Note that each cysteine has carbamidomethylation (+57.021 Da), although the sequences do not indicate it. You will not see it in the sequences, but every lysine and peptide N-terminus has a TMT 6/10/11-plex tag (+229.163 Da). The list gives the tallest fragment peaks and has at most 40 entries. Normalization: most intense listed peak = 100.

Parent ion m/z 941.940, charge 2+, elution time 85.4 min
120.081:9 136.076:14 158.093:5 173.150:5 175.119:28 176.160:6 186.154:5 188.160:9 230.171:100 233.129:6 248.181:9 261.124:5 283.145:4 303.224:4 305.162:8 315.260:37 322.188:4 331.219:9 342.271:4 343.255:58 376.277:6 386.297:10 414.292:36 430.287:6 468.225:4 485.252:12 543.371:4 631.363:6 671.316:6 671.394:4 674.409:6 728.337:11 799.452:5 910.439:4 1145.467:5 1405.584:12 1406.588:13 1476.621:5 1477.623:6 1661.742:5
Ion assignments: 175.119 [y1 +R], 322.188 [y2 +F], 485.252 [y3 +Y], 671.316 [y5 +GE], 343.255 [b1 +L], 414.292 [b2 +A], 674.409 [b4 +PY], 158.093 [y1-NH3], 305.162 [y2-NH3], 468.225 [y3-NH3], 1145.467 [y10-CH4SO], 1405.584 [y12-CH4SO], 1476.621 [y13-CH4SO], 315.260 [a1], 386.297 [a2], 233.129 [PY-CO internal], 261.124 [PY internal], 120.081 [immonium F], 136.076 [immonium Y], 230.171 [intact tag], 1406.588 [y12-CH4SO M+1], 1477.623 [y13-CH4SO M+1]
Suggested sequence: LAPYSGCSM(ox)GEYFR (prob. 98%)
Molecular formula: C80[13C]4H124N19[15N]O25S2 | Calculated mass: 1881.8592 Da | Explained intensity: 79% | Protein match: ATP synthase F(1) complex subunit alpha, mitochondrial (Atp5f1a, Q03265) | Protein positions: 288-301 | Protein's organism: Mus musculus | Stretches of unproven order: P3-Y4, S5-M9, G10-E11

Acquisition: This one is from Mus musculus. Conditions of this sample: material: spinal cord, Triton X-100 insoluble fraction; extract: 0.5% Triton X-100 insoluble fraction. Proteins were digested with trypsin. The data come from Orbitrap Fusion Lumos.